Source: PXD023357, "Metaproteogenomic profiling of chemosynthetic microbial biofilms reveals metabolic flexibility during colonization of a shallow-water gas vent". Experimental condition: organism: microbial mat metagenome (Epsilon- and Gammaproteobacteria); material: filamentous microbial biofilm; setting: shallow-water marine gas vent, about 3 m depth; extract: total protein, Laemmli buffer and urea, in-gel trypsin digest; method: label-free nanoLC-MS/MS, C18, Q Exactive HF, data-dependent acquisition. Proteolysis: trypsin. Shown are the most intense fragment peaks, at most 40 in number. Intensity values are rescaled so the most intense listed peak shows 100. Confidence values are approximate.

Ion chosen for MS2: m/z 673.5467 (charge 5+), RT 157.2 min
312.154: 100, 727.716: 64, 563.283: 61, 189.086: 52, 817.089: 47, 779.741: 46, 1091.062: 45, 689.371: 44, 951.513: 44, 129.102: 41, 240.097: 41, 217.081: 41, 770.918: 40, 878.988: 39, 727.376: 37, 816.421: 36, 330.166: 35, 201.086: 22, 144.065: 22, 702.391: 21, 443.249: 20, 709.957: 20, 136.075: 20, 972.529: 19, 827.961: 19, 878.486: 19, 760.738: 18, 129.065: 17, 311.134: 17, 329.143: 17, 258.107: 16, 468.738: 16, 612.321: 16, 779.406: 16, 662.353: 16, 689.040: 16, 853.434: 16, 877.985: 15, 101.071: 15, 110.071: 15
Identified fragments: {"imm Q": 101.07, "imm H": 110.07, "int AG": 129.07, "y1-H2O": 129.10, "imm Y": 136.08, "a2": 189.09, "int AE": 201.09, "b2": 217.08, "int EQ-H2O": 240.10, "int EQ": 258.11, "int EQA-H2O": 311.13, "b3-H2O": 312.15, "int EQA": 329.14, "b3": 330.17, "b4": 443.25, "y8^2": 468.74, "y5": 563.28, "y6": 662.35, "y18^3": 689.04, "y13^2": 702.39, "y19^3": 727.38, "y19^3 13C": 727.72, "y14^2": 770.92, "y21^3": 779.41, "y16^2": 877.99, "y16^2 13C": 878.49, "y16^2 13C2": 878.99, "y17^2": 951.51}
Proposed peptide: DTLIEQAEQGVDYFTIHAGLLLHHVPM(+15.99)TAK
Probability: 0.90
Calculated monoisotopic mass: 3362.6969 Da | Precursor error: +0.1 ppm | Bond coverage: 13 of 29 | Precursor neutral mass: 3362.697 Da | Stretches of unproven order: D1-T2, E5-Q9, G10-V11, T15-I16, A18-L22, P26-K30